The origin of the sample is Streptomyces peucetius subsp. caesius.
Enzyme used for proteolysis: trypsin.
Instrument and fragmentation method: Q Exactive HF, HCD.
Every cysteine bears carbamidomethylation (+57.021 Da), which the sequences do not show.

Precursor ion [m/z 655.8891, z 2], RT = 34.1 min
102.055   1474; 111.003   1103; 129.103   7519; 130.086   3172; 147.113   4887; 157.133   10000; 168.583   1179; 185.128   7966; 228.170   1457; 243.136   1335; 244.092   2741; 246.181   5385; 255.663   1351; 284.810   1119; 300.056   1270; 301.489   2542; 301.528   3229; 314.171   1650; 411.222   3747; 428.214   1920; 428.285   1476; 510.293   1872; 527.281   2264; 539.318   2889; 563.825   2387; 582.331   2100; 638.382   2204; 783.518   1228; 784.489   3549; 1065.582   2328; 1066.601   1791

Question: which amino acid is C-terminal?
Lysine (K)

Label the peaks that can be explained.
147.113 (y1); 246.181 (y2); 784.489 (y7); 563.825 (y10^2); 185.128 (b2); 314.171 (b3); 428.214 (b4); 527.281 (b5); 1065.582 (b10); 129.103 (y1-H2O); 130.086 (y1-NH3); 228.170 (y2-H2O); 638.382 (y6-H2O); 157.133 (a2); 243.136 (LE internal); 244.092 (EN internal); 411.222 (PALE internal); 510.293 (PALEV internal); 102.055 (immonium E)

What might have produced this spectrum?
ALENVKPALEVK
Chance of being right: 0.99
Could also be: -

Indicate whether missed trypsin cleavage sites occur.
The peptide contains none.

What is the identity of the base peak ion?
m/z 157.133 is assigned as a2, that is, the first 2 residues (AL), charge 1+, minus CO.

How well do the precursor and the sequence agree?
Theoretical m/z = 655.8876, thus error = +2.4 ppm.